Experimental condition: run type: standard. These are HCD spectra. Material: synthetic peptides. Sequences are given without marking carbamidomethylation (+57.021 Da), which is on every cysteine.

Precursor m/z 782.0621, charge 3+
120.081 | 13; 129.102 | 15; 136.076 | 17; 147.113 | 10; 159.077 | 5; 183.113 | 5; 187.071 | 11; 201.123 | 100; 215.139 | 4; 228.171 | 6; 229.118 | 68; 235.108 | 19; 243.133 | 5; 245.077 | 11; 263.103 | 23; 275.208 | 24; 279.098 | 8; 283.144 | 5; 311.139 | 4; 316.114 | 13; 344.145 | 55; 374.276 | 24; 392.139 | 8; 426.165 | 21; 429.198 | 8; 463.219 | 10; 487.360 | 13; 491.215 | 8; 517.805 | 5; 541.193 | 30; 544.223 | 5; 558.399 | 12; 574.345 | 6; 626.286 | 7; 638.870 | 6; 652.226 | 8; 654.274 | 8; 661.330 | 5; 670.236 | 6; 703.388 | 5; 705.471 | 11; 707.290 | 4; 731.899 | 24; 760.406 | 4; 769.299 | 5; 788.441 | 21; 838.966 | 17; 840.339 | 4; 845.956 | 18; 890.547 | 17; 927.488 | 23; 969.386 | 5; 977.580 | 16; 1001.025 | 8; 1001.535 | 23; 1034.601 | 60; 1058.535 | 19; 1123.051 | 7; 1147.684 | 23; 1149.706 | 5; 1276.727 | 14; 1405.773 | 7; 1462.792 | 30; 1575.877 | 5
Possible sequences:
1. VEDFYDIGEELGSGQFAIVKK [secure]
Chemical formula: C107H162N24O35 | Calculated mass: 2343.1634 Da | Precursor mass error: +0.4 ppm | Order taken from the database: G14-Q15
Peak assignments: 120.081 imm F, 129.102 y1-H2O, 136.076 imm Y, 147.113 y1, 159.077 int(GE-CO), 187.071 int(GE), 201.123 a2, 215.139 int(EL-CO), 228.171 int(VK), 229.118 b2, 235.108 int(DF-CO), 243.133 int(EL), 245.077 int(ED), 263.103 int(DF), 275.208 y2, 279.098 int(YD), 283.144 int(FY-CO), 311.139 int(FY), 316.114 int(GEE), 344.145 b3, 374.276 y3, 426.165 int(DFY), 429.198 int(IGEE), 463.219 a4, 487.360 y4, 491.215 b4, 517.805 y10++, 541.193 int(DFYD), 558.399 y5, 574.345 y11++, 626.286 a5, 638.870 y12++, 654.274 b5, 703.388 y13++, 705.471 y6, 731.899 y14++, 769.299 b6, 788.441 y15++, 845.956 y16++, 890.547 y8, 927.488 y17++, 977.580 y9, 1001.025 y18++, 1034.601 y10, 1058.535 y19++, 1123.051 y20++, 1147.684 y11, 1276.727 y12, 1405.773 y13, 1462.792 y14, 1575.877 y15